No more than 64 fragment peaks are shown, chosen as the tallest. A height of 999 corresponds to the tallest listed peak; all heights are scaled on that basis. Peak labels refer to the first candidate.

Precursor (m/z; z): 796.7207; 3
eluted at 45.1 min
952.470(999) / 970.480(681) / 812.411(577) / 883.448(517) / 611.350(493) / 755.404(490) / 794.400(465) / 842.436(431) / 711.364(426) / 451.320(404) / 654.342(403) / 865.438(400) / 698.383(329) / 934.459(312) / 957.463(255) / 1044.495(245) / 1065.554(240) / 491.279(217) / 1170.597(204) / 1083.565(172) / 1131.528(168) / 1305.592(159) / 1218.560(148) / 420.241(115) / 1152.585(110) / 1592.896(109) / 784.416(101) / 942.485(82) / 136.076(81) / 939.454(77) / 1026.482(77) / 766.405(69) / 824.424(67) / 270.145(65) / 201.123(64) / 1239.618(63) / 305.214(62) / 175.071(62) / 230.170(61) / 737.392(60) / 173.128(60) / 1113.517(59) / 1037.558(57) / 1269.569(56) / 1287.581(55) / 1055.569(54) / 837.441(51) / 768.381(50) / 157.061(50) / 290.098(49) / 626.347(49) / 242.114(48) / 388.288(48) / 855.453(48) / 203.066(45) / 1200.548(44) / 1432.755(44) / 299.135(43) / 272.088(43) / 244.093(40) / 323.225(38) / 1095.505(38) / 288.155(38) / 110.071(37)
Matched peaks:
  451.320 y1 +K(+304.21)
  611.350 y2 +C(+57.02)
  698.383 y3 +S
  755.404 y4 +G
  842.436 y5 +S
  957.463 y6 +N(+0.98)
  1044.495 y7 +S
  1131.528 y8 +S
  1218.560 y9 +S
  1305.592 y10 +S
  420.241 b1 +(+304.21)-D
  491.279 b2 +A
  654.342 b3 +Y
  711.364 b4 +G
  812.411 b5 +T
  883.448 b6 +A
  970.480 b7 +S
  1083.565 b8 +L
  1170.597 b9 +S
  737.392 y4-H2O
  824.424 y5-H2O
  939.454 y6-H2O
  1026.482 y7-H2O
  1113.517 y8-H2O
  1200.548 y9-H2O
  1287.581 y10-H2O
  794.400 b5-H2O
  865.438 b6-H2O
  952.470 b7-H2O
  1065.554 b8-H2O
  1152.585 b9-H2O
  1239.618 b10-H2O
  626.347 a3
  784.416 a5
  855.453 a6
  942.485 a7
  1055.569 a8
  157.061 SS-H2O internal
  173.128 SL-CO internal
  175.071 SS internal
  201.123 SL internal
  203.066 SN(+0.98) internal
  270.145 SLS-H2O internal
  272.088 SSN(+0.98)-H2O internal
  288.155 SLS internal
  290.098 SSN(+0.98) internal
  136.076 immonium Y
  305.214 cleaved tag
Assignment: (+304.21)-DAYGTASLSSSSN(+0.98)SGSC(+57.02)K(+304.21)
Confidence in the match: confident
PTMs: a TMTpro tag on the N-terminus, deamidation on N13, carbamidomethylation on C17 and a TMTpro tag on K18
Formula: C85[13C]14H160N22[15N]4O39S
Calculated monoisotopic mass: 2387.1408 Da
Error: -0.2 ppm
Matched intensity: 90%
Bond coverage: 17 of 17
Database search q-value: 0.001
Taxon: Rattus norvegicus
Stretches of unproven order: none

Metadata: Sample source (organism): Rattus norvegicus. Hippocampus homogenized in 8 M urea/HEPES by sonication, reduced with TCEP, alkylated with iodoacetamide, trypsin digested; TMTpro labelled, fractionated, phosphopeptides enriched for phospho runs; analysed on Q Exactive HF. Experimental condition: material: hippocampus; time: young adult (8 weeks old at start); tmt mix: ethanol gavage and water gavage rats; fraction: 20. Proteolysis was carried out with trypsin. For these measurements the instrument was Q Exactive HF.